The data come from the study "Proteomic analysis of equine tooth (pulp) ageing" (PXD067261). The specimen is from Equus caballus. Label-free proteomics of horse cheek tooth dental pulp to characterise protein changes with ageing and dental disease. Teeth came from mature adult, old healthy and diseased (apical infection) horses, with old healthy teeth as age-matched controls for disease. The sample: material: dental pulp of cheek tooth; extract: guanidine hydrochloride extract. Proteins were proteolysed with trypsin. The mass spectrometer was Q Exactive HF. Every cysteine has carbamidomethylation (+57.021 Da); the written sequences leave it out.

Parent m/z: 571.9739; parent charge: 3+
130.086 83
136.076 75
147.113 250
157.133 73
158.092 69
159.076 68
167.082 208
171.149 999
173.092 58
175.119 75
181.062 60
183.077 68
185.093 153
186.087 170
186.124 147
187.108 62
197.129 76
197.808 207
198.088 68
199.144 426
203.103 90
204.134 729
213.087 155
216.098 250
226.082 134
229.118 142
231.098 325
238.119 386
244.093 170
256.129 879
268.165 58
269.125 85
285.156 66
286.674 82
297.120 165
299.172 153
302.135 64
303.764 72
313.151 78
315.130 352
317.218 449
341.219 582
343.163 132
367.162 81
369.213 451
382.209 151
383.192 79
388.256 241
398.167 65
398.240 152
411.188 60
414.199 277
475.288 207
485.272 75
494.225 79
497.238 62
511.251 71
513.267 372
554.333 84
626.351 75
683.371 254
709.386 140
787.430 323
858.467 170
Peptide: VVENALTEASQPSAIGK (0.99)
Modified residues: none
Calculated monoisotopic mass: 1712.8945 Da
Share of listed intensity explained: 65%
Protein's organism: Equus caballus
Residues whose order the peaks leave open: E3-A5, T7-E8, S10-Q11
Peak annotations:
  147.113 y1
  204.134 y2
  317.218 y3
  388.256 y4
  475.288 y5
  286.674 y6^2
  787.430 y8
  858.467 y9
  199.144 b2
  513.267 b5
  626.351 b6
  130.086 y1-17
  186.124 y2-18
  187.108 y2-17
  554.333 y6-18
  683.371 y7-17
  709.386 b7-18
  171.149 a2
  485.272 a5
  238.119 internal PSA-18
  256.129 internal PSA
  297.120 internal ENA-18
  299.172 internal NAL
  302.135 internal TEA
  313.151 internal SQP
  315.130 internal ENA
  343.163 internal VEN
  369.213 internal PSAI
  414.199 internal VENA